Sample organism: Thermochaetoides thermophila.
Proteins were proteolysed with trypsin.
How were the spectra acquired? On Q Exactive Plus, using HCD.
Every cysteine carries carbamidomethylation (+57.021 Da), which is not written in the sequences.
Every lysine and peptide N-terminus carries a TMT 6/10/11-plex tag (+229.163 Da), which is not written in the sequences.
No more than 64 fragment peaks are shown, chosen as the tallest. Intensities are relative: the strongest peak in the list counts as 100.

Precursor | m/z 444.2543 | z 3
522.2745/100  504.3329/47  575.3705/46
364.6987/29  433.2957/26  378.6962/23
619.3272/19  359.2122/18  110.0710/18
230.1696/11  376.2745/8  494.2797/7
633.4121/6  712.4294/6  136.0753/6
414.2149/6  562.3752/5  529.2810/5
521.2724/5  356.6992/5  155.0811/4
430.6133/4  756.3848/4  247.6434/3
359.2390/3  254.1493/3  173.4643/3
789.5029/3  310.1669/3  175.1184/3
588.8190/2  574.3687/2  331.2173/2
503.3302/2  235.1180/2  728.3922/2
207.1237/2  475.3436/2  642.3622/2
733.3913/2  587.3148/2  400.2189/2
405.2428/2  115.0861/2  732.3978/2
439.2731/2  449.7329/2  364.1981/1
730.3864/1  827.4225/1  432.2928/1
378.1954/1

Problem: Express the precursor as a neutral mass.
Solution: The value is 1329.741 Da, the product of (m/z − 1.00728) and 3.

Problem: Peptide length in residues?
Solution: Number of residues: 8.

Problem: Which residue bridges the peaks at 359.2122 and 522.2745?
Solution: Gap of 163.0623 observed, consistent with residue mass 163.0633 for tyrosine (Y).

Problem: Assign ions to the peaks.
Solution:
y(1) +K 376.2745
y(2) +G 433.2957
y(3) +A 504.3329
y(4) +A 575.3705
y(5) +H 712.4294
y(6)²⁺ +P 405.2428
b(1) +E 359.2122
b(2) +Y 522.2745
b(3) +P 619.3272
b(4) +H 756.3848
b(4)²⁺ 378.6962
b(5) +A 827.4225
b(5)²⁺ 414.2149
b(6)²⁺ +A 449.7329
a(1) 331.2173
a(2) 494.2797
a(4) 728.3922
internal PH-CO 207.1237
internal PH 235.1180
immonium H 110.0710
immonium Y 136.0753
whole tag 230.1696

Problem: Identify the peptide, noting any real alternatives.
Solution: EYPHAAGK (very high)

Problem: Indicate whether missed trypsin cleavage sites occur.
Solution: Count: 0.

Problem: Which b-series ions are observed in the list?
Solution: b1, b2, b3, b4, b5 and b6.

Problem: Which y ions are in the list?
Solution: y1, y2, y3, y4, y5 and y6.

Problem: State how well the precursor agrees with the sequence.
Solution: With a calculated m/z of 444.2555, the error comes to -2.7 ppm.